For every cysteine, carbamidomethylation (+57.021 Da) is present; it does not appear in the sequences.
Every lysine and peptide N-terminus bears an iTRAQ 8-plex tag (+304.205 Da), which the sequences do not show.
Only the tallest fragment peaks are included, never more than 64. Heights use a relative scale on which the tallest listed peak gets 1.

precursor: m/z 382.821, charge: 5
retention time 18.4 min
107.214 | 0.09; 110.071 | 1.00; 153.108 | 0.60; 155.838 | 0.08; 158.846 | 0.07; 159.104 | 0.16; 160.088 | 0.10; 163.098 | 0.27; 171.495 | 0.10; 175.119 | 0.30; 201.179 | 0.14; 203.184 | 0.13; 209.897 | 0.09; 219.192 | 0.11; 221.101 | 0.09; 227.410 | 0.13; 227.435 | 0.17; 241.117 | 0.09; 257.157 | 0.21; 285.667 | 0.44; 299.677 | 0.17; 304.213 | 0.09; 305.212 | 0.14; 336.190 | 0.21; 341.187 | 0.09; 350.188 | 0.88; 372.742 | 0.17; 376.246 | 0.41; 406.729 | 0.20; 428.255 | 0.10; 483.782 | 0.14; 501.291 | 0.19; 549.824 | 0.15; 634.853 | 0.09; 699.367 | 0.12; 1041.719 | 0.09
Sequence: AHGELPEQHKR (confidence 0.99)
Modified residues: only the fixed ones; Elemental formula: C69[13C]14H136N26[15N]2O23; Explained intensity: 59%; Backbone bonds with an ion: 9 of 10; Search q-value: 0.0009; Order not fixed by the main ion series: E7-Q8
Matched peaks: y1 175.119, y2(2+) 304.213, y3(2+) 372.742, y5(2+) 501.291, y6(2+) 549.824, b1 376.246, b2(2+) 257.157, b3(2+) 285.667, b4 699.367, b4(2+) 350.188, b5(2+) 406.729, y4-NH3(2+) 428.255, b4-H2O(2+) 341.187, immonium H 110.071, tag ion 305.212

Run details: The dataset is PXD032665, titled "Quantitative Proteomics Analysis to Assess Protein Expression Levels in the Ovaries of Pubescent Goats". The biological material was derived from Capra hircus. Experimental condition: strain: Anhui white goat; material: ovary; itraq mix: prepubertal and pubertal ovaries. The protein sample was treated with trypsin for digestion. The experiment used Q Exactive HF as its mass spectrometer.